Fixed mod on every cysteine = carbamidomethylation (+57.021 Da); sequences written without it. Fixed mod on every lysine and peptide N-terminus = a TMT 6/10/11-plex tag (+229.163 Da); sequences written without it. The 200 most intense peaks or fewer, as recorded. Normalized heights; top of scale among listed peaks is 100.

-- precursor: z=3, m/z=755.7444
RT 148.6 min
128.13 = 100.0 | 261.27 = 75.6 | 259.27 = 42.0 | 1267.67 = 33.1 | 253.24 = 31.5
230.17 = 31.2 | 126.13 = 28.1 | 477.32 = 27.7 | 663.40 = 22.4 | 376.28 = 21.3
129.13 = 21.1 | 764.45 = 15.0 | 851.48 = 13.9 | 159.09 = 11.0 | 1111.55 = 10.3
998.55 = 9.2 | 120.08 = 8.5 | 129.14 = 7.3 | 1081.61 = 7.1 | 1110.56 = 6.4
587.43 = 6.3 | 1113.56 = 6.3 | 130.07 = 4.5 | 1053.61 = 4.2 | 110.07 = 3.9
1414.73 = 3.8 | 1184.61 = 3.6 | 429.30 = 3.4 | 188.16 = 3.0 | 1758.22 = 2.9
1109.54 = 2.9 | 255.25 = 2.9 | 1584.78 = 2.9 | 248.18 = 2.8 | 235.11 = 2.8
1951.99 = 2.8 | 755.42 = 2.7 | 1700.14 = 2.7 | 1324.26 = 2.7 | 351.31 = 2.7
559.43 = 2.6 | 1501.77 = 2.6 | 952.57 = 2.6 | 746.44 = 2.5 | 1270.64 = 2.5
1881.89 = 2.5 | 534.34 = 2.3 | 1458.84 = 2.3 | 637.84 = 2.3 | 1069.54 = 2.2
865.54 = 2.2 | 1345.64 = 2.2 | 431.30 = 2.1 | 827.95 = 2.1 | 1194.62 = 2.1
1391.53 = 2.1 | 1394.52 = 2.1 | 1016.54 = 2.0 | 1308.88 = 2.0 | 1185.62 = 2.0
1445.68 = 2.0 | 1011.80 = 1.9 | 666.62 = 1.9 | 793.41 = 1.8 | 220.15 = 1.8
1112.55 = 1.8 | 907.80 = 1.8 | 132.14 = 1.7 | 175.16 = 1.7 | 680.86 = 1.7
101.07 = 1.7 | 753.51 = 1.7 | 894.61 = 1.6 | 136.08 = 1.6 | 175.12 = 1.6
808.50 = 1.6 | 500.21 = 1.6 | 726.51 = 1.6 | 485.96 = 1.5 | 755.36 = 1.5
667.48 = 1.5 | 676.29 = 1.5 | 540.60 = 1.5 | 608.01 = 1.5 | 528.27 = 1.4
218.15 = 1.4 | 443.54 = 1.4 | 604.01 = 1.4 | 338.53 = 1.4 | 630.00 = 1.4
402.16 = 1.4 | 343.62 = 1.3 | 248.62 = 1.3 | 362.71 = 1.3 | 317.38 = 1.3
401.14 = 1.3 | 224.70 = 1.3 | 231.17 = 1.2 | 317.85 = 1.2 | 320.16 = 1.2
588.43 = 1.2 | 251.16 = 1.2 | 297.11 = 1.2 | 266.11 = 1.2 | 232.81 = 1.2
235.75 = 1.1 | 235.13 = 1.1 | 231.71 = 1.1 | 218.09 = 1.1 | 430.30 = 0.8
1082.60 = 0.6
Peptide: KFMSEADFSTWTK
Match probability: 0.99
Close rivals: nothing close
Modified residues: only the fixed ones
Formula: C96[13C]12H164N19[15N]3O28S
Calculated monoisotopic mass: 2264.2120 Da
Error: -0.3 ppm
Bond coverage: 11 of 12
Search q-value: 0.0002
Source protein: Dihydropteridine reductase (MGAL_10B048797, A0A8B6E8V1)
Residues: 186-198
Taxon: Mytilus galloprovincialis
Observed mass: 2264.211 Da
What each peak is: [(376.28, "y1 +K"), (477.32, "y2 +T"), (663.40, "y3 +W"), (764.45, "y4 +T"), (851.48, "y5 +S"), (998.55, "y6 +F"), (1113.56, "y7 +D"), (1184.61, "y8 +A"), (587.43, "b1 +K"), (865.54, "b3 +FM"), (952.57, "b4 +S"), (1081.61, "b5 +E"), (1267.67, "b7 +AD"), (1414.73, "b8 +F"), (1501.77, "b9 +S"), (746.44, "y4-H2O"), (793.41, "b10-NH3++"), (559.43, "a1"), (1053.61, "a5"), (120.08, "F immonium"), (159.09, "W immonium"), (230.17, "cleaved tag"), (126.13, "tag reporter"), (128.13, "tag reporter"), (129.13, "tag reporter"), (129.14, "tag reporter"), (231.17, "cleaved tag 13C"), (588.43, "b1 13C"), (1082.60, "b5 13C")]

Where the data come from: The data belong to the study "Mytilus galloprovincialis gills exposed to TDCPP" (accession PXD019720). The sample originates from Mytilus galloprovincialis. Conditions of this sample: run type: fraction series; material: gills; mixed conditions: control, solvent control (acetone) and TDCPP 10 µg/L at 7 and 28 days; extract: high pH reversed-phase peptide fraction; fraction: fraction 7. Protein digestion was performed with trypsin. Mass spectrometer: LTQ Orbitrap Elite.